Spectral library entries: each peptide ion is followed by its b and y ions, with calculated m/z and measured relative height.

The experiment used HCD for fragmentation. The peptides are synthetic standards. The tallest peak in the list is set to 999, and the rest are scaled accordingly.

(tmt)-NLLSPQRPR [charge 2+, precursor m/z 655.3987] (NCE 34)
175.119	889	y1
272.172	509	y2
344.213	999	b1
457.297	689	b2
519.817	160	b7^2+
568.343	70	b8^2+
570.381	420	b3
653.384	120	y5
657.413	639	b4
740.416	170	y6
853.500	120	y7
882.525	120	b6
1038.626	60	b7

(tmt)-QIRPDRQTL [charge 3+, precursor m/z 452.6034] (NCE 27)
132.102	170	y1
233.150	150	y2
314.211	639	b3^2+
358.229	270	b1
365.198	90	y6^2+
420.250	999	b5^2+
443.249	40	y7^2+
471.313	210	b2
498.301	210	b6^2+
499.791	60	y8^2+
517.309	380	y4
729.389	519	y6

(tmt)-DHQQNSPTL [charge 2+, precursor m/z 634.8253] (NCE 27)
233.150	90	y2
330.202	999	y3
345.197	40	b1
369.690	60	b4^2+
417.234	170	y4
426.712	170	b5^2+
470.228	659	b6^2+
482.256	150	b2
518.754	150	b7^2+
531.277	30	y5
569.278	450	b8^2+
610.315	160	b3
659.336	20	y6
738.373	160	b4
787.394	20	y7
852.416	220	b5
939.448	659	b6

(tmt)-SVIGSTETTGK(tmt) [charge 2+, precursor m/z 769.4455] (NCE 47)
317.202	999	b1
376.276	130	y1
416.271	569	b2
433.297	180	y2
529.355	170	b3
534.345	100	y3
586.376	120	b4
635.393	90	y4
673.408	70	b5
764.435	30	y5
774.456	30	b6
865.483	20	y6
903.498	40	b7
952.515	20	y7
1004.546	20	b8
1009.536	50	y8
1122.620	20	y9

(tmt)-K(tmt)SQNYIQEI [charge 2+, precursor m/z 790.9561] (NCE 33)
132.102	60	y1
261.145	10	y2
389.203	70	y3
458.784	200	b4^2+
502.287	10	y4
540.316	819	b5^2+
587.428	60	b1
596.858	759	b6^2+
660.887	999	b7^2+
674.460	20	b2
725.409	829	b8^2+
802.519	30	b3
916.562	70	b4
1079.625	130	b5
1192.709	150	b6
1320.768	20	b7

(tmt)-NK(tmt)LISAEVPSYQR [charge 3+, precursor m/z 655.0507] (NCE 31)
175.119	270	y1
303.178	20	y2
325.666	100	y5^2+
344.213	50	b1
351.239	200	b2^2+
407.781	549	b3^2+
464.323	699	b4^2+
466.241	20	y3
507.839	280	b5^2+
543.358	190	b6^2+
553.273	30	y4
607.879	999	b7^2+
650.326	549	y5
657.413	699	b8^2+
705.940	20	b9^2+
749.394	200	y6
810.470	60	y12^2+
814.555	30	b3
830.987	20	b11^2+
878.437	120	y7
895.017	90	b12^2+
927.639	30	b4
949.474	120	y8
1014.671	10	b5
1036.506	509	y9
1085.708	10	b6
1149.590	140	y10
1214.751	60	b7
1262.674	60	y11
1313.819	60	b8

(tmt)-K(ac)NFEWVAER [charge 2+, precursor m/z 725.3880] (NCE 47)
175.119	999	y1
304.162	80	y2
375.199	120	y3
400.276	330	b1
474.267	70	y4
488.758	30	b5^2+
514.319	380	b2
660.346	130	y5
661.387	200	b3
790.430	440	b4
936.457	30	y7
976.509	60	b5
1050.500	30	y8
1075.577	10	b6